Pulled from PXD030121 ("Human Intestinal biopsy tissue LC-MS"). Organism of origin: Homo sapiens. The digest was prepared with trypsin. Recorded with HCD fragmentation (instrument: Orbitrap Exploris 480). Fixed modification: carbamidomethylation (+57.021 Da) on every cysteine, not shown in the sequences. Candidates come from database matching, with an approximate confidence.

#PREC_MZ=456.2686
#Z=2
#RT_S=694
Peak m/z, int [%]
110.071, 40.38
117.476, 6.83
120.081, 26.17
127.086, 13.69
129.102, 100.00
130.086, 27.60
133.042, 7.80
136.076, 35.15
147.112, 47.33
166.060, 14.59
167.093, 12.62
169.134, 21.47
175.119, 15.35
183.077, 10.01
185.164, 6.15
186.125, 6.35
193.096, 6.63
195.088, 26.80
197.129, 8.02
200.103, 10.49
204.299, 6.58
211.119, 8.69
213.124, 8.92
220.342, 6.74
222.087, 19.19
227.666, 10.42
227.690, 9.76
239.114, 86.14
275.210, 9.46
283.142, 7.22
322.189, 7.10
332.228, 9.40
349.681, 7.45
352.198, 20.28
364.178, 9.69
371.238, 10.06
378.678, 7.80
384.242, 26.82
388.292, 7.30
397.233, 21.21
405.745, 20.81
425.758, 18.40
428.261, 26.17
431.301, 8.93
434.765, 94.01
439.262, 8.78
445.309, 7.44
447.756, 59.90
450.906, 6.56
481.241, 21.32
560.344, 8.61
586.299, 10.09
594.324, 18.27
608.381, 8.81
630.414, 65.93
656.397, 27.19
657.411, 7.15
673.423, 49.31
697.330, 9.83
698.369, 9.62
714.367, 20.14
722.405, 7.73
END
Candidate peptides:
- THLELK[+43.0058]K 0.90
Elemental formula: C40H70N12O12
Precursor mass error: -1.1 ppm
Intensity explained: 45%
Bond coverage: 6 of 6
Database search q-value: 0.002
Source protein: Allograft inflammatory factor 1 (AIF1, P55008)
Location: 82-88
Taxon: Homo sapiens
Order not fixed by the main ion series: none
What each peak is: imm(H) 110.071, y1-18 129.102, y1-17 130.086, y1 147.112, a2 211.119, b2 239.114, b3 352.198, y6-17^2 397.233, y6^2 405.745, y3 431.301, parent-17^2 447.756, b4 481.241, y4 560.344, b5 594.324, y5-17 656.397, y5 673.423